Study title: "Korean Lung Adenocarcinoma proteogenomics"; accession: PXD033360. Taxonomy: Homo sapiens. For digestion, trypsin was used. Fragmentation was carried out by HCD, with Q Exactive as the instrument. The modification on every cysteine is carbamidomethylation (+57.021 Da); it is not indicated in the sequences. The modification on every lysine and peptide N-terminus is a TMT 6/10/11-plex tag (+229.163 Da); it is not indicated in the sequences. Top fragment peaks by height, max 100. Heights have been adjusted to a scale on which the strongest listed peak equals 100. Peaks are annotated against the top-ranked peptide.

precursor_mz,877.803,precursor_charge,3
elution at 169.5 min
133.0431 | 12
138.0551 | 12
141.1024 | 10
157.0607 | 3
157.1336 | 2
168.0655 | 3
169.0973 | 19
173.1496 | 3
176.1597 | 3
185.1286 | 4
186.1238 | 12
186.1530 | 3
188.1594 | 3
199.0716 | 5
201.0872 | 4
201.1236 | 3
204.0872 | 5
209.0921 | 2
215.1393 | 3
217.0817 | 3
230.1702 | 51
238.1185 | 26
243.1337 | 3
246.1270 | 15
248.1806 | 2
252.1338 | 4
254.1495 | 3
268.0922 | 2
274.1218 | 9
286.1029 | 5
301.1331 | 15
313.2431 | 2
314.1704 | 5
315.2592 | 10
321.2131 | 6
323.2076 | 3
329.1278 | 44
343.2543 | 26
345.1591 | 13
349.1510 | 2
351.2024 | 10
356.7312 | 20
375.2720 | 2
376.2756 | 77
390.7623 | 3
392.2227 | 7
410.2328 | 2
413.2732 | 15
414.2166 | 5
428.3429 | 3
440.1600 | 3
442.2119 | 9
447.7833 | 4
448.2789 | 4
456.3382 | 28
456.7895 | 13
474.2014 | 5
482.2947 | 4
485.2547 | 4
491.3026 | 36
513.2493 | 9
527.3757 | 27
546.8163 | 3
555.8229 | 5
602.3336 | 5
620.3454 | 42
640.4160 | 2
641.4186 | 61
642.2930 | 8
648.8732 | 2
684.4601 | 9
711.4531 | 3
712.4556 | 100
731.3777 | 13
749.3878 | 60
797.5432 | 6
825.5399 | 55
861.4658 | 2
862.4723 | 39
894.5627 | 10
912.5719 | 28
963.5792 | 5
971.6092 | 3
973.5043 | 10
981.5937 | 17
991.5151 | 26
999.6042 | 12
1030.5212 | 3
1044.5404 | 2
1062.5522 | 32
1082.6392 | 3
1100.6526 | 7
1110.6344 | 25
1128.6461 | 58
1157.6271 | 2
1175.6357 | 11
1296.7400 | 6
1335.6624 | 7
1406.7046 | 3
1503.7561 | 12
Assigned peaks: 376.2756 -> y1; 491.3026 -> y2; 620.3454 -> y3; 749.3878 -> y4; 862.4723 -> y5; 991.5151 -> y6; 1062.5522 -> y7; 1175.6357 -> y8; 1335.6624 -> y9; 1406.7046 -> y10; 1503.7561 -> y11; 343.2543 -> b1; 456.3382 -> b2; 527.3757 -> b3; 641.4186 -> b4; 712.4556 -> b5; 825.5399 -> b6; 912.5719 -> b7; 999.6042 -> b8; 1128.6461 -> b9; 1296.7400 -> b11; 602.3336 -> y3-H2O; 731.3777 -> y4-H2O; 973.5043 -> y6-H2O; 1044.5404 -> y7-H2O; 1157.6271 -> y8-H2O; 894.5627 -> b7-H2O; 981.5937 -> b8-H2O; 1110.6344 -> b9-H2O; 315.2592 -> a1; 428.3429 -> a2; 684.4601 -> a5; 797.5432 -> a6; 971.6092 -> a8; 1100.6526 -> a9; 141.1024 -> internal-PA-CO; 157.1336 -> internal-IA-CO; 169.0973 -> internal-PA; 185.1286 -> internal-IA; 199.0716 -> internal-SE-H2O; 201.0872 -> internal-AE; 201.1236 -> internal-LS; 215.1393 -> internal-EI-CO; 217.0817 -> internal-SE; 243.1337 -> internal-EI; 246.1270 -> internal-CL-CO; 274.1218 -> internal-CL; 314.1704 -> internal-LAE; 329.1278 -> internal-PAC; 345.1591 -> internal-ACL; 442.2119 -> internal-PACL; 474.2014 -> internal-CLAE; 513.2493 -> internal-PACLA; 642.2930 -> internal-PACLAE; 133.0431 -> C(cam) immonium; 230.1702 -> whole tag
Match: IIANALSSEPACLAEIEEDK (high)
Modified residues: only the fixed ones
Theoretical neutral mass: 2630.3879 Da
Intensity explained: 82%
Bond coverage: 19 of 19
Species: Homo sapiens
Measured neutral mass: 2630.387 Da
Residues whose order the peaks leave open: none